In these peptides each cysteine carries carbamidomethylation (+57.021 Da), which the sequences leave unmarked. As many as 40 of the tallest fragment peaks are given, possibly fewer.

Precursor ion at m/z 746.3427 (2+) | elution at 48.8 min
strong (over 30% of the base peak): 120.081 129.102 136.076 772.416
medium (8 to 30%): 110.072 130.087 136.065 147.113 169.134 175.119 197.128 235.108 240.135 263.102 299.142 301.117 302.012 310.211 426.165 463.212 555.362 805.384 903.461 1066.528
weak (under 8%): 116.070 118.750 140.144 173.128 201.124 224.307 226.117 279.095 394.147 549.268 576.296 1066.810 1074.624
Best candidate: FDYYMPVIAGCR
How sure: confident, 99%
Other possibilities: none close
Modified residues: only the fixed ones | Formula: C68H98N16O18S2 | Calculated mass: 1490.6686 Da | Source protein: Adenosine deaminase (Ada, P03958) | Location: 65-76 | Protein's organism: Mus musculus | Observed mass: 1490.671 Da | Order not shown by the fragments: F1-D2, P6-V7, A9-C11
Annotation:
- Imm-Y, 136.076
- y7+, 772.416
- Imm-F, 120.081
- y1+, 175.119
- b2+, 263.102
- internal-PV, 197.128
- y9+, 1066.528
- y8+, 903.461
- internal-PV-CO, 169.134
- b3+, 426.165
- y4+, 463.212
- a2+, 235.108
- internal-PVI, 310.211
- y5+, 576.296

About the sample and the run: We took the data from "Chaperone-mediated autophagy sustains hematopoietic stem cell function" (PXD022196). Organism of origin: Mus musculus. Conditions of this sample: material: LSK cells (Lin- Sca-1+ c-Kit+ hematopoietic stem and progenitor cells); method: GeLC-MS/MS, Q Exactive HF, positive ion mode; fraction: gel band 04. The protein sample was treated with trypsin for digestion.